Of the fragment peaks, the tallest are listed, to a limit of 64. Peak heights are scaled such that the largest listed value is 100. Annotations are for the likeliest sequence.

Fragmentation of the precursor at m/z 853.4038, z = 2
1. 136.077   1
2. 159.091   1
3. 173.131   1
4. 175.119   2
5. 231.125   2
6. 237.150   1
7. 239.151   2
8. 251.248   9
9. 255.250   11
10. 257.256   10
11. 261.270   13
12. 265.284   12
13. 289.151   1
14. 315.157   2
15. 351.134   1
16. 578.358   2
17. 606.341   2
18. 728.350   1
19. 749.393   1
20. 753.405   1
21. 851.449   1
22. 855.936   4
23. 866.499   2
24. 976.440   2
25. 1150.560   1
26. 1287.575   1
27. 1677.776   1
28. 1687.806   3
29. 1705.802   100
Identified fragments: 175.119 is y1 +R | 606.341 is b3 +(+304.21)-DSV | 753.405 is b4 +F | 866.499 is b5 +L | 578.358 is a3 | 1705.802 is prec
Suggested sequence: (+304.21)-DSVFLSC(+57.02)SEDSR
ID confidence: 90%
Modifications: a TMTpro tag on the N-terminus and carbamidomethylation on C7
Formula: C64[13C]7H113N17[15N]2O27S
Bond coverage: 4 of 11
Measured neutral mass: 1704.793 Da
Order taken from the database: D1-V3, S6-S11

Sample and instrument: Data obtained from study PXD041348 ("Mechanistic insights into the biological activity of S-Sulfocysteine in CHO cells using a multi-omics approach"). Sample species: Cricetulus griseus. Protein cleavage by trypsin. The peptides were measured on timsTOF Pro.